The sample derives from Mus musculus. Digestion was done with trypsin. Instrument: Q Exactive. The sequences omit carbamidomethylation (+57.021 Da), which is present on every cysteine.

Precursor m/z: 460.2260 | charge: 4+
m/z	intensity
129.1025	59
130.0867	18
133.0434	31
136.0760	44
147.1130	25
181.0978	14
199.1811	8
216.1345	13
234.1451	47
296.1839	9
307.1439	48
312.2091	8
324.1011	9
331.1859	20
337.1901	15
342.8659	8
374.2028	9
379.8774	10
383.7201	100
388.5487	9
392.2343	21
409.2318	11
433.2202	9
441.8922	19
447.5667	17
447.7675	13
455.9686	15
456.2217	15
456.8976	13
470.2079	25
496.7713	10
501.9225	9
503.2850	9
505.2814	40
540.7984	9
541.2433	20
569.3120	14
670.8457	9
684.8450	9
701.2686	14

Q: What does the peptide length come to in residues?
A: Length: 14 residues.

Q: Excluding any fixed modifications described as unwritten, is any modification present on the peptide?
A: No reportable modification.

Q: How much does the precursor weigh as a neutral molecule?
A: A neutral mass of 1836.875 Da follows from (m/z − 1.00728) × 4.

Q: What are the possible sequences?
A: RRPQLDKDQCAYCK
Confidence: firm, 99%

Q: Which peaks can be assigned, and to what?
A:
  147.1130 y1+
  307.1439 y2+
  470.2079 y3+
  541.2433 y4+
  701.2686 y5+
  383.7201 b6++
  447.7675 b7++
  505.2814 b8++
  337.1901 b8+++
  569.3120 b9++
  379.8774 b9+++
  433.2202 b10+++
  684.8450 b11++
  456.8976 b11+++
  129.1025 y1-H2O+
  130.0867 y1-NH3+
  296.1839 b2-NH3+
  496.7713 b8-NH3++
  455.9686 prec-NH3++++
  324.1011 internal YC
  133.0434 imm C(cam)
  136.0760 imm Y
  456.2217 prec-NH3++++ iso1

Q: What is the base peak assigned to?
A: The m/z 383.7201 peak is b6++, meaning the first 6 residues (RRPQLD), charge 2+.

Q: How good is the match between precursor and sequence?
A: Since the calculated m/z is 460.2254, the error works out to +1.4 ppm.

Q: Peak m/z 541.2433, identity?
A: m/z 541.2433 is due to y4+, that is, the last 4 residues (AYCK), charge 1+.